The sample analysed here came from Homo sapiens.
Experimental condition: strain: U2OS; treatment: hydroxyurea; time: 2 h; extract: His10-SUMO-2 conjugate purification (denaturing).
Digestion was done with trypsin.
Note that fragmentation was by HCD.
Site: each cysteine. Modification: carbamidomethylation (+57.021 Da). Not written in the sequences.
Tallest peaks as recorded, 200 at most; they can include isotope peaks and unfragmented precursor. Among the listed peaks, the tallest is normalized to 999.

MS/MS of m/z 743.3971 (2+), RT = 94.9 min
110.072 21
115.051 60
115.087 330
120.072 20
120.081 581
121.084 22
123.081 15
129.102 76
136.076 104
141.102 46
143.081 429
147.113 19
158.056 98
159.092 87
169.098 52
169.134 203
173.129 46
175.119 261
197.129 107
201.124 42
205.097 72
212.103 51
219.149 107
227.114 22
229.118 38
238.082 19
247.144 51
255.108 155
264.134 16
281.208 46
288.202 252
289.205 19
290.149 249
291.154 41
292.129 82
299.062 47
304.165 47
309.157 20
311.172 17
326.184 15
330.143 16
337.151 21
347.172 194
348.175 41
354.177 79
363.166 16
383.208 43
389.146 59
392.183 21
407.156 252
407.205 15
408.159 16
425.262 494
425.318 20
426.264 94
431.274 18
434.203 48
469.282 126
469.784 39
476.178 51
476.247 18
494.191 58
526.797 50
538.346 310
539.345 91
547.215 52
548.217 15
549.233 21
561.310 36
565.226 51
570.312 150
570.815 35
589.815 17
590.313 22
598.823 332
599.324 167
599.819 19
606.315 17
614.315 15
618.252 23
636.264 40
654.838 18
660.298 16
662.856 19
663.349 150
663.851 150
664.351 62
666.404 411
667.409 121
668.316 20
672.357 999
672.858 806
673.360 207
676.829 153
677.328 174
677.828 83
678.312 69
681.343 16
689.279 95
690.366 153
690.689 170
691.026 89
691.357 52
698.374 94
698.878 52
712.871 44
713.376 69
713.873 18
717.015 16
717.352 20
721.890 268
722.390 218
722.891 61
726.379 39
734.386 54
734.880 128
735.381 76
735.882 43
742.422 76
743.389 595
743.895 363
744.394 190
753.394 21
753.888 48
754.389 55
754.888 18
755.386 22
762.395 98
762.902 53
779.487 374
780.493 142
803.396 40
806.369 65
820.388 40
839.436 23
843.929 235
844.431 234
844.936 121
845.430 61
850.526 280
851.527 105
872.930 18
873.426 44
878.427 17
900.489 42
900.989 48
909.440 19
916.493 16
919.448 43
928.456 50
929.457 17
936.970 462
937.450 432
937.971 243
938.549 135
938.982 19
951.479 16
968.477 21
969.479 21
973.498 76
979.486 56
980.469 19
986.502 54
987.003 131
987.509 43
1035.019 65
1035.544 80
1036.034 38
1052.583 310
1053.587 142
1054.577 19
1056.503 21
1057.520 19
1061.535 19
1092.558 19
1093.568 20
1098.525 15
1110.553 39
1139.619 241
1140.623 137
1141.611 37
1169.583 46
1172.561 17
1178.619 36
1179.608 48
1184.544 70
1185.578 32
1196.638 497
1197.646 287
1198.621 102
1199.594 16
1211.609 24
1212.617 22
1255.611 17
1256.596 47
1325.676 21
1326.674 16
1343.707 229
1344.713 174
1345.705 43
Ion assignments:
175.12,y1
288.20,y2
425.26,y3
538.35,y4
666.40,y5
779.49,y6
850.53,y7
469.28,y8²⁺
1052.58,y9
526.80,y9²⁺
1139.62,y10
570.31,y10²⁺
1196.64,y11
598.82,y11²⁺
1343.71,y12
672.36,y12²⁺
143.08,b1
290.15,b2
347.17,b3
434.20,b4
549.23,b5
636.26,b6
820.39,b8
1061.54,b10
561.31,y10-H2O²⁺
1178.62,y11-H2O
1179.61,y11-NH3
589.82,y11-H2O²⁺
590.31,y11-NH3²⁺
663.35,y12-H2O²⁺
618.25,b6-H2O
115.09,a1
734.39,precursor-H2O²⁺
734.88,precursor-NH3²⁺
743.39,precursor²⁺
205.10,int. FG
292.13,int. FGS
407.16,int. FGSD
110.07,immonium H
120.08,immonium F
121.08,immonium F M+1
289.21,y2 M+1
291.15,b2 M+1
348.18,b3 M+1
408.16,int. FGSD M+1
426.26,y3 M+1
469.78,y8²⁺ M+1
539.35,y4 M+1
570.82,y10²⁺ M+1
599.32,y11²⁺ M+1
663.85,y12-H2O²⁺ M+1
664.35,y12-H2O²⁺ M+2
667.41,y5 M+1
672.86,y12²⁺ M+1
673.36,y12²⁺ M+2
735.38,precursor-NH3²⁺ M+1
735.88,precursor-NH3²⁺ M+2
743.90,precursor²⁺ M+1
744.39,precursor²⁺ M+2
780.49,y6 M+1
851.53,y7 M+1
1053.59,y9 M+1
1140.62,y10 M+1
1197.65,y11 M+1
1344.71,y12 M+1
1345.71,y12 M+2
Peptide matches: {"[+43.0058]-VFGSDSALQIHLR": "99%"}
Elemental formula: C65H104N20O20
Precursor error: +4.1 ppm
Bond coverage: 12 of 12
Neutral mass: 1484.780 Da
Residues whose order the peaks leave open: none